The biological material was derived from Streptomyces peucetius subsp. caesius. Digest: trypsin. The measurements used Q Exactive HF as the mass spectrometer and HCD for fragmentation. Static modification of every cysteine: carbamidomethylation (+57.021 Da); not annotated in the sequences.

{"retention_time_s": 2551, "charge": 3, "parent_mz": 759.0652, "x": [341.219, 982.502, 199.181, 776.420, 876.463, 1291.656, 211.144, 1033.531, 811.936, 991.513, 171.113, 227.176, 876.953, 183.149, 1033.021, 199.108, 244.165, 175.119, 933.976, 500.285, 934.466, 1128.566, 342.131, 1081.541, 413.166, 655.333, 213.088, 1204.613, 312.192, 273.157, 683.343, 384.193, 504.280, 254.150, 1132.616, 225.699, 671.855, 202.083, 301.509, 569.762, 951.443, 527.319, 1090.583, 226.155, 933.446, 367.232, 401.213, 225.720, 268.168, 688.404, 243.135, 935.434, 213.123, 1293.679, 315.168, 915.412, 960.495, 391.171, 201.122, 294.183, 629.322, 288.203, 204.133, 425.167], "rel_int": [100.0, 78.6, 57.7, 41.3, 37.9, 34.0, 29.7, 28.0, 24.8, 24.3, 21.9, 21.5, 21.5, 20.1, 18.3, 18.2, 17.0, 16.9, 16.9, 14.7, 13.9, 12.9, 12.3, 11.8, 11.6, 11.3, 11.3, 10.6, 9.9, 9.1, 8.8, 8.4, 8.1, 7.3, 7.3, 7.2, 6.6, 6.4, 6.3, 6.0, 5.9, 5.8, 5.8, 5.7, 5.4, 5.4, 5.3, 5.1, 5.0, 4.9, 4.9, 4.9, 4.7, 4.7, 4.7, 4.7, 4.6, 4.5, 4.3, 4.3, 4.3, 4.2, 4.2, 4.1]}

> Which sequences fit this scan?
{"LPTPDEAPLGRPAPAYEVPER": "99%"}

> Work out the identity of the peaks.
- 175.12: y(1)
- 401.21: y(3)
- 500.29: y(4)
- 629.32: y(5)
- 315.17: y(5)++
- 960.50: y(8)
- 1128.57: y(10)
- 776.42: y(14)++
- 811.94: y(15)++
- 876.46: y(16)++
- 933.98: y(17)++
- 982.50: y(18)++
- 655.33: y(18)+++
- 1033.02: y(19)++
- 1081.54: y(20)++
- 211.14: b(2)
- 312.19: b(3)
- 991.51: b(10)
- 384.19: y(3)-NH3
- 294.18: b(3)-H2O
- 183.15: a(2)
- 171.11: int. LG
- 199.11: int. PT
- 213.09: int. PD
- 268.17: int. PLG
- 342.13: int. PDE
- 413.17: int. PDEA
- 1033.53: y(19)++ isotope
Probably mixed in: ILSGGVDSTALYPPK/2 at m/z 759.42, with b(2) 227.18, y(2) 244.17, y(3) 341.22, y(4) 504.28, b(6) 527.32, y(6) 688.40, y(10) 1090.58, y(13) 1291.66